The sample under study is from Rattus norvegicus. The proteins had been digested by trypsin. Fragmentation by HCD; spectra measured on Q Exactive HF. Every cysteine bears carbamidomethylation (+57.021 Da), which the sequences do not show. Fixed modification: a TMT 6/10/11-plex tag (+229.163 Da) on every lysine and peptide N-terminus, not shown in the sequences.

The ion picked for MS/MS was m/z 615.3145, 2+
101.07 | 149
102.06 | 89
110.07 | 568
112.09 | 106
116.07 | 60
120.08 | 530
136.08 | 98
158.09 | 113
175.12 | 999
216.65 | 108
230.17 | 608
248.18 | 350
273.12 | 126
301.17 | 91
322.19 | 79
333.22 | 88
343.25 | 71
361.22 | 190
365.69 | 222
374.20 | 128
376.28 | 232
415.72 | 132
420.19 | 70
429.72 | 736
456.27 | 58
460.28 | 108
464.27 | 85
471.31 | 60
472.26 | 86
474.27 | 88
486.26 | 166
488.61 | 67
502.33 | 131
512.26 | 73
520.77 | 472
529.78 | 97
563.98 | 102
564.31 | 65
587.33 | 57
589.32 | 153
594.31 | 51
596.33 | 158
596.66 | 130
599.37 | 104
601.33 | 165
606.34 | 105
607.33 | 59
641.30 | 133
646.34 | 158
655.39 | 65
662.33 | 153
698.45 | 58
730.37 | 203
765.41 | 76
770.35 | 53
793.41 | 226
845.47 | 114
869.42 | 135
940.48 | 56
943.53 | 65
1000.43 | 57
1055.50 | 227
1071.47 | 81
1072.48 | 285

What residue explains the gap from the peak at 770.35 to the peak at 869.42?
Peak-to-peak difference 99.07; matches valine (V), residue mass 99.07.

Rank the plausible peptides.
1) MVEGFFDR [0.99]

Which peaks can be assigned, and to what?
102.06 E immonium; 112.09 R-NH3 immonium; 120.08 F immonium; 158.09 y1-NH3; 175.12 y1; 230.17 cleaved tag; 273.12 y2-NH3; 333.22 a1; 420.19 y3-NH3; 460.28 b2; 589.32 b3; 641.30 y5; 646.34 b4; 765.41 a5; 770.35 y6; 793.41 b5; 869.42 y7; 940.48 b6; 1055.50 b7